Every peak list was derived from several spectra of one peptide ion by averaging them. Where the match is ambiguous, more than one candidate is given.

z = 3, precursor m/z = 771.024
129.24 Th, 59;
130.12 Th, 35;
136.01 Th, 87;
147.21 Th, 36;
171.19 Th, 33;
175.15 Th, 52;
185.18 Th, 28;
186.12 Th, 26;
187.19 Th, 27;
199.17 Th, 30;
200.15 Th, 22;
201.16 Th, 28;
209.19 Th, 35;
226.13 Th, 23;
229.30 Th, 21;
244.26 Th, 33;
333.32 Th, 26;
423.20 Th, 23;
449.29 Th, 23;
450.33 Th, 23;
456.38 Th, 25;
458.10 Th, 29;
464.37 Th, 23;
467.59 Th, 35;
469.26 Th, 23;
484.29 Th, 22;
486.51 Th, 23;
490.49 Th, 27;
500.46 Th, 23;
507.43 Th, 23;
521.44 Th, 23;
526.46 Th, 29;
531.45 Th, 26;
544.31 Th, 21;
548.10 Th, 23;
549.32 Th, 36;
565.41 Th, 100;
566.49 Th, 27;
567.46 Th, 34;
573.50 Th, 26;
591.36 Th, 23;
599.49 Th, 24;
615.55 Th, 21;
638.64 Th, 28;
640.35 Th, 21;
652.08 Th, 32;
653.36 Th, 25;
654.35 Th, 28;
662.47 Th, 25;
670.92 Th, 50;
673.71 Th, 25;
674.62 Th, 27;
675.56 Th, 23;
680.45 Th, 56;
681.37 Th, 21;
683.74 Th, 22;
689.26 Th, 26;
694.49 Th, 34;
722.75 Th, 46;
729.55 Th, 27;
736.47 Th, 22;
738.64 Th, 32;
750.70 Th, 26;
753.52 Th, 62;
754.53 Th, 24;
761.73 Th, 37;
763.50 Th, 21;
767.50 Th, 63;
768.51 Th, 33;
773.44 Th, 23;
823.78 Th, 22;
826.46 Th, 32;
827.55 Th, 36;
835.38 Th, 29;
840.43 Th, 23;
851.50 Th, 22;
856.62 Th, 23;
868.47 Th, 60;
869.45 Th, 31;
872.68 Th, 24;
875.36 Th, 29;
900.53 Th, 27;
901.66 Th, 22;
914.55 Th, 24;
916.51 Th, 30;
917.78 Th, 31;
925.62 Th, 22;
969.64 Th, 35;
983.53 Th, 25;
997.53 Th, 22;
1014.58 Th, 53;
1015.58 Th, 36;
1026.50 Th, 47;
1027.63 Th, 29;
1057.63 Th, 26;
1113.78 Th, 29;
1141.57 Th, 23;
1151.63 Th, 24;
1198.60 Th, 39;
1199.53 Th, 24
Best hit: AHTASVADFGGVGDGTTSN[+0.9840]TAAFR
Probability correct: 99%
Molecular formula: C97H147N29O37; Explained intensity: 33%; Cleavages seen: 15 of 23; Residues the ladder does not order: A1-H2, T3-V6, A7-D8, A21-F23
Interpreted peaks:
y1: 175.15
y4: 464.37
y5: 565.41
y6: 680.45
y7: 767.50
y8: 868.47
y9: 969.64
y10: 1026.50
y11: 1141.57
y12: 1198.60
b2: 209.19
b6: 567.46
b8: 753.52
b9: 900.53
b11: 1014.58
b16^2+: 722.75
y6-H2O: 662.47
y8-NH3: 851.50
y5 isotope: 566.49
y6 isotope: 681.37
b8 isotope: 754.53
y7 isotope: 768.51
y8 isotope: 869.45
b11 isotope: 1015.58
y10 isotope: 1027.63
y12 isotope: 1199.53

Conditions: Sample organism: Zea mays. Precursor fragmentation: HCD. Fragment m/z values are accurate only to about 0.5.